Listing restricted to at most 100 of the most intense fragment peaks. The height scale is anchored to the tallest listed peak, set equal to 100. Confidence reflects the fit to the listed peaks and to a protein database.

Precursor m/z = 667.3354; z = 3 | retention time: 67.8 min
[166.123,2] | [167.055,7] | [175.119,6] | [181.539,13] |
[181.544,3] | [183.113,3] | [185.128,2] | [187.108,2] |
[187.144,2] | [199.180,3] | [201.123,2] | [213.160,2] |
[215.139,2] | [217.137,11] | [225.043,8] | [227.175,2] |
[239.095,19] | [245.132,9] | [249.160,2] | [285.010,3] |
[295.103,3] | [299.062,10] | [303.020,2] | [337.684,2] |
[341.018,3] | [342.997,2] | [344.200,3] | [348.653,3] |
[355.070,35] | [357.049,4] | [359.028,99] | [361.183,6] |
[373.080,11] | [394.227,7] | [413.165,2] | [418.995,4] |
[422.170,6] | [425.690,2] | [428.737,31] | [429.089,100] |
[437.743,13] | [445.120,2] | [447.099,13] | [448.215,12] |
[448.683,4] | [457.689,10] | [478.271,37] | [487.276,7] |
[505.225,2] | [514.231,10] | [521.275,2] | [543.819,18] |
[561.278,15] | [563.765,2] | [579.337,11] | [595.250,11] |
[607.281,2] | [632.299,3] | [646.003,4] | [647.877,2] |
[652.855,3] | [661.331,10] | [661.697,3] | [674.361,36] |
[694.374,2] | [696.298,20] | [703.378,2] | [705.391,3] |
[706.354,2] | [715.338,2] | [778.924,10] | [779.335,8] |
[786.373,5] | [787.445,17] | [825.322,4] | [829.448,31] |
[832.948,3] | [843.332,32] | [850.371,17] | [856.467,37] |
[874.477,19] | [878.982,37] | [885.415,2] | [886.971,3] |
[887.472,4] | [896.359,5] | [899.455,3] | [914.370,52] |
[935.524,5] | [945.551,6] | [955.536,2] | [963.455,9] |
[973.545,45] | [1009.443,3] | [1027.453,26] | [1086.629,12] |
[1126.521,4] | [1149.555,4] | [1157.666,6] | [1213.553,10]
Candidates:
#1 RFAADIISVLAM[+15.9949]TM[+15.9949]SGER	99%
PTMs: oxidation on M12 and oxidation on M14
Formula: C84H142N24O28S2
Intensity explained: 57%
From protein: 26S proteasome non-ATPase regulatory subunit 2 (PSMD2, Q13200)
Observed mass: 1998.984 Da
Fragment ions:
| m/z | ion |
|---|---|
| 175.12 | y1 |
| 183.11 | internal IS-H2O |
| 185.13 | internal LA |
| 187.11 | internal SV |
| 199.18 | internal II-CO |
| 201.12 | internal IS |
| 213.16 | internal VL |
| 227.18 | internal II |
| 337.68 | b6++ |
| 348.65 | y6++ |
| 361.18 | y3 |
| 394.23 | b7++ |
| 413.17 | y7-H2O++ |
| 422.17 | y7++ |
| 425.69 | y8-CH4SO++ |
| 428.74 | b8-H2O++ |
| 437.74 | b8++ |
| 448.22 | y4 |
| 448.68 | y8-H2O++ |
| 457.69 | y8++ |
| 478.27 | b9-H2O++ |
| 487.28 | b9++ |
| 505.23 | y9-H2O++ |
| 514.23 | y9++ |
| 543.82 | b10++ |
| 561.28 | b5 |
| 563.77 | y10++ |
| 579.34 | b11++ |
| 595.25 | y5 |
| 607.28 | y11++ |
| 632.30 | y6-CH4SO |
| 646.00 | precursor-CH4SO+++ |
| 652.86 | b12++ |
| 661.33 | precursor-H2O+++ |
| 674.36 | b6 |
| 694.37 | b13-H2O++ |
| 696.30 | y6 |
| 703.38 | b13++ |
| 779.34 | y7-CH4SO |
| 787.45 | b7 |
| 825.32 | y7-H2O |
| 843.33 | y7 |
| 850.37 | y8-CH4SO |
| 856.47 | b8-H2O |
| 874.48 | b8 |
| 896.36 | y8-H2O |
| 914.37 | y8 |
| 945.55 | a9 |
| 955.54 | b9-H2O |
| 963.46 | y9-CH4SO |
| 973.55 | b9 |
| 1009.44 | y9-H2O |
| 1027.45 | y9 |
| 1086.63 | b10 |
| 1126.52 | y10 |
| 1149.56 | y11-CH4SO |
| 1157.67 | b11 |
| 1213.55 | y11 |

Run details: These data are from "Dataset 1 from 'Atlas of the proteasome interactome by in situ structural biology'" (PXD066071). In terms of species, the sample is from Homo sapiens. Conditions of this sample: treatment: in situ SDA crosslinking with UV; fraction: SEC fraction 7. Digestion of the proteins employed trypsin. Acquisition was done on Orbitrap Eclipse.